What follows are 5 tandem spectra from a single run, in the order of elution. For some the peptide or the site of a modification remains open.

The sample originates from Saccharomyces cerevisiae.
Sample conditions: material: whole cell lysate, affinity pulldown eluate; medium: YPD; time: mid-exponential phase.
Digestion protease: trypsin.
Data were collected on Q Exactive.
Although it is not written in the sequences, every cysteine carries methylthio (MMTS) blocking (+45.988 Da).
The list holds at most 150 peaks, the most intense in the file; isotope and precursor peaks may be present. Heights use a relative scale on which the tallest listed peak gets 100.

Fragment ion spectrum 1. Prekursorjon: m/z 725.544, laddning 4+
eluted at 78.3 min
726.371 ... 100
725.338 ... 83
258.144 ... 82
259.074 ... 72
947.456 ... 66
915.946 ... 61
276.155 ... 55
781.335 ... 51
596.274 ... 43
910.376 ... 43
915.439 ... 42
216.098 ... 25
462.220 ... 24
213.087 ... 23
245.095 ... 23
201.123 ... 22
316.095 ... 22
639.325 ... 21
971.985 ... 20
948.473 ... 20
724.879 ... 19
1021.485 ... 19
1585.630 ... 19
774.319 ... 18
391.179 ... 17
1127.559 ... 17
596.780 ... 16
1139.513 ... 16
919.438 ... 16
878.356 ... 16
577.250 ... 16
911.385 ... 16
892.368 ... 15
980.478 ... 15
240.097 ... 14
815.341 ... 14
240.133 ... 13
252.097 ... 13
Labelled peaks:
y2+	276.16
y3+	391.18
y4+	462.22
y5+	577.25
y7+	781.34
y8+	910.38
y14++	815.34
y19+++	774.32
y2-H2O+	258.14
y8-H2O+	892.37
b2-CH4SO+	213.09
b2-H2O+	259.07
b3-H2O+	316.10
y8+ isotope	911.39
Match: EM[+15.9949]GEDYREQDFEEADKEGFDADEK as its M+1 isotope
Confidence: good, 90%
Elemental formula: C120H172N30O52S
Share of listed intensity explained: 39%
Bond coverage: 8 of 23
Taxon: Saccharomyces cerevisiae
Observed mass: 2898.147 Da (M+1 peak)
Order not fixed by the main ion series: E1-D5, Y6-D10, F11-K16, G18-F19, E23-K24

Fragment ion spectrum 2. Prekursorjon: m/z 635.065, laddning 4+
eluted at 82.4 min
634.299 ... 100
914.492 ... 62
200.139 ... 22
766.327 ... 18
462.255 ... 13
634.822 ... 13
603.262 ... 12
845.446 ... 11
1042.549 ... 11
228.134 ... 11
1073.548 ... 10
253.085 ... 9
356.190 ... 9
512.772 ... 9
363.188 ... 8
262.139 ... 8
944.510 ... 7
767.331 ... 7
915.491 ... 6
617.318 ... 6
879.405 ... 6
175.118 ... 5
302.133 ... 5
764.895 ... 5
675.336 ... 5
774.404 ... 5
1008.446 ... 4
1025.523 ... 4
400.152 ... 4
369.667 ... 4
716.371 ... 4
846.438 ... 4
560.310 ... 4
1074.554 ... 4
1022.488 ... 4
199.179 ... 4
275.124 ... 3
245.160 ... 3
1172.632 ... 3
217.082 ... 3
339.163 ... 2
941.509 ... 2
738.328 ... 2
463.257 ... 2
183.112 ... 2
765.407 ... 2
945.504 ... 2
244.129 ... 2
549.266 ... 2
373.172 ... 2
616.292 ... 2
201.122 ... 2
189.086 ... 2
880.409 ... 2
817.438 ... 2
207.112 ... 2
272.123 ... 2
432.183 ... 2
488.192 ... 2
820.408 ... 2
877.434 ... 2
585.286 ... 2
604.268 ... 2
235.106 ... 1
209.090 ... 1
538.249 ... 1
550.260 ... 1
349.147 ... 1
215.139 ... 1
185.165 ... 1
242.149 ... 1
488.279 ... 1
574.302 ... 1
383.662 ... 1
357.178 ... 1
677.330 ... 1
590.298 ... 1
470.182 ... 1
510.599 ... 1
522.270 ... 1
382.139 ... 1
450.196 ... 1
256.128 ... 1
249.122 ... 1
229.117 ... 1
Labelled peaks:
y1+	175.12
y4+	560.31
y5+	675.34
y6+	774.40
y7+	845.45
y8+	944.51
y9+	1073.55
y10+	1172.63
y13++	716.37
y14++	764.90
b2+	275.12
b5+	603.26
b5++	302.13
b6+	766.33
b6++	383.66
b7+	879.41
b8+	1008.45
y15-H2O++	820.41
y16-NH3++	877.43
a6+	738.33
int PGT	256.13
int PGTTVE	585.29
b5+ isotope	604.27
b6+ isotope	767.33
b7+ isotope	880.41
y9+ isotope	1074.55
Match: HHVNDYIEPGTTVEVAVDEQKR as its M+1 isotope
Confidence: firm, 99%
Elemental formula: C109H170N32O38
Share of listed intensity explained: 26%
Bond coverage: 14 of 21
Taxon: Saccharomyces cerevisiae
Observed mass: 2536.231 Da (M+1 peak)
Order not fixed by the main ion series: V3-D5, G10-T12, E19-K21

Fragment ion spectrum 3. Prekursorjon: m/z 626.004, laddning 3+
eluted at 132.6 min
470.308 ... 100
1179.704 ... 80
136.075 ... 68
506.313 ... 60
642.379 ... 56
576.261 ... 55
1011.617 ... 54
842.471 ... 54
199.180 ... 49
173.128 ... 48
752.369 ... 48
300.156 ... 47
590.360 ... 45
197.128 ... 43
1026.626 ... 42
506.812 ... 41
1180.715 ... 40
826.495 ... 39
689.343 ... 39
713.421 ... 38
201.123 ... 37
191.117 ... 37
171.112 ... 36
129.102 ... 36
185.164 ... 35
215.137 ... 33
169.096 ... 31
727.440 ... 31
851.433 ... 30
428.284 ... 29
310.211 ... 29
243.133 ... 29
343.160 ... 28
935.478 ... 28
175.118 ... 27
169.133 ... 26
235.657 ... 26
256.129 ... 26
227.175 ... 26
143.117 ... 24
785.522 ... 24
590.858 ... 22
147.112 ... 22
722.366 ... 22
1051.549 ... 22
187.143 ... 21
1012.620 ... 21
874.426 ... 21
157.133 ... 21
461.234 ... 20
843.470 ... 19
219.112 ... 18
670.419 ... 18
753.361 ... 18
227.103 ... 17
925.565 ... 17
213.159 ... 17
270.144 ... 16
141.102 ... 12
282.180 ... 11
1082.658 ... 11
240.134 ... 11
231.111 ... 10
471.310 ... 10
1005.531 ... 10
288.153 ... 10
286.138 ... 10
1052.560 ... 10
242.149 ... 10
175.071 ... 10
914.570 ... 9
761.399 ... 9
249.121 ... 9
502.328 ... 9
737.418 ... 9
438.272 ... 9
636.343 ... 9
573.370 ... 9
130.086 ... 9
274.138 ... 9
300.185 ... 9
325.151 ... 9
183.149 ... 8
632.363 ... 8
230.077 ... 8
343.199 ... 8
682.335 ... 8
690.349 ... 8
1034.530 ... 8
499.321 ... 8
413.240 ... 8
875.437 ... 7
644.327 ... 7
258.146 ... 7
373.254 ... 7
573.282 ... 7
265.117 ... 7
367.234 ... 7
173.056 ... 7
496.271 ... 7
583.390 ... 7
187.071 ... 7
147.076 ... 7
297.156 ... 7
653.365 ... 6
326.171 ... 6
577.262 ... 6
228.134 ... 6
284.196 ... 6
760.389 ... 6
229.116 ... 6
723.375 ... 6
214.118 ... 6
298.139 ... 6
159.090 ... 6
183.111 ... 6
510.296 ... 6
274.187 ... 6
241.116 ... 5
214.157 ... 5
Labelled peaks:
y1+	175.12
y2+	274.19
y3+	373.25
y4+	470.31
y4++	235.66
y5+	583.39
y6+	670.42
y7+	727.44
y8+	842.47
y9+	1005.53
b2+	219.11
b9+	1034.53
a2+	191.12
Imm-Y	136.08
y4+ isotope	471.31
y8+ isotope	843.47
Match: AFPVLQTNYN[+0.9840]GSIPVVR
Confidence: good, 85%
Elemental formula: C86H134N22O25
Share of listed intensity explained: 18%
Bond coverage: 10 of 16
Taxon: Saccharomyces cerevisiae
Observed mass: 1874.990 Da
Order not fixed by the main ion series: A1-F2, P3-N8

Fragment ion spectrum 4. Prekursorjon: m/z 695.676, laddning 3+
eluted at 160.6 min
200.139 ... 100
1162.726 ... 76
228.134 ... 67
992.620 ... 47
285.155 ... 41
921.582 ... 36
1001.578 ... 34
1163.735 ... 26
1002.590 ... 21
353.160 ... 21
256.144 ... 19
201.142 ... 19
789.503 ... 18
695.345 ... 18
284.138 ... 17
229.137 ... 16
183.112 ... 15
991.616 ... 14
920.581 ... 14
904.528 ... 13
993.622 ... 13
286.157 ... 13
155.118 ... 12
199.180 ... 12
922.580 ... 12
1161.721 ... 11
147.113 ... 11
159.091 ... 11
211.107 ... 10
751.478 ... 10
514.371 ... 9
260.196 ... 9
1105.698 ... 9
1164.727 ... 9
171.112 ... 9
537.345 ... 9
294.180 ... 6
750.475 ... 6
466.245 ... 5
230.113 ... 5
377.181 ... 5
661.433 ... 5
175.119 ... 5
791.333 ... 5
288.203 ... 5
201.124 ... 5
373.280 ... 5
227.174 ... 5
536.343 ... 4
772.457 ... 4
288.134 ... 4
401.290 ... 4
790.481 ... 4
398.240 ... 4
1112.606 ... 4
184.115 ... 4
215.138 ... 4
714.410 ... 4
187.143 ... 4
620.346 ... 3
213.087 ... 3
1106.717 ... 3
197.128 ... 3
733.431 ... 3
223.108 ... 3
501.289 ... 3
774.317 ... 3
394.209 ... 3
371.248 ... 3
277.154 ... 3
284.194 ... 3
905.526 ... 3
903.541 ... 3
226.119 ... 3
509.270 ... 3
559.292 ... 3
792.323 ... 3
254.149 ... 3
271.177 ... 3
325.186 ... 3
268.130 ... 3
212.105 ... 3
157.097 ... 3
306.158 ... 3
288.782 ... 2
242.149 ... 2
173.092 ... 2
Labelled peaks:
y1+	175.12
y2+	288.20
y3+	401.29
y4+	514.37
y5+	661.43
y6+	789.50
y7+	904.53
y8+	1001.58
y8++	501.29
b6+	791.33
y2-NH3+	271.18
y6-NH3+	772.46
y9-H2O+	1112.61
b6-NH3+	774.32
a2+	306.16
parent+++	695.35
Imm-W	159.09
y7+ isotope	905.53
y8+ isotope	1002.59
Match: WFDENVYEPDQFLILR as its M+1 isotope
Confidence: firm, 99%
Elemental formula: C99H138N22O28
Share of listed intensity explained: 17%
Bond coverage: 9 of 15
Taxon: Saccharomyces cerevisiae
Observed mass: 2084.006 Da (M+1 peak)
Order not fixed by the main ion series: W1-V6, Y7-E8

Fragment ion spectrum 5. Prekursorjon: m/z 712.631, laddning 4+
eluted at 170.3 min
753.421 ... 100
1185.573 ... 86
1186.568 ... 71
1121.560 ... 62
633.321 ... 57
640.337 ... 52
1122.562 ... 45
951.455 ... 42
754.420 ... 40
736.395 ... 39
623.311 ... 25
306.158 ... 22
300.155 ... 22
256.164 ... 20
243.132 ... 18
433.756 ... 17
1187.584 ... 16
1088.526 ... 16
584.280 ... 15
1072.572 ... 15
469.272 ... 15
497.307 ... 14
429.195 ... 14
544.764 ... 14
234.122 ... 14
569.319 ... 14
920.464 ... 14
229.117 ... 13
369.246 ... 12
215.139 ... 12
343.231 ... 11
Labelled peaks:
y5+	633.32
y8+	951.46
y9+	1088.53
y9++	544.76
y10+	1185.57
y16++	920.46
b7+	640.34
b8+	753.42
y3-CH4SO+	343.23
y10-CH4SO+	1121.56
y10-H2O++	584.28
b7-NH3+	623.31
b8-NH3+	736.40
int IE-CO	215.14
int DI	229.12
int IE	243.13
int IAA	256.16
int IAD	300.16
int LIAA	369.25
int ADIE	429.20
b8+ isotope	754.42
y10-CH4SO+ isotope	1122.56
y10+ isotope	1186.57
Match: IANAAAQLIAAIADIELPHGAW[+3.9949]PELM[+15.9949]K
Confidence: tentative, 40%
Observed mass: 2846.495 Da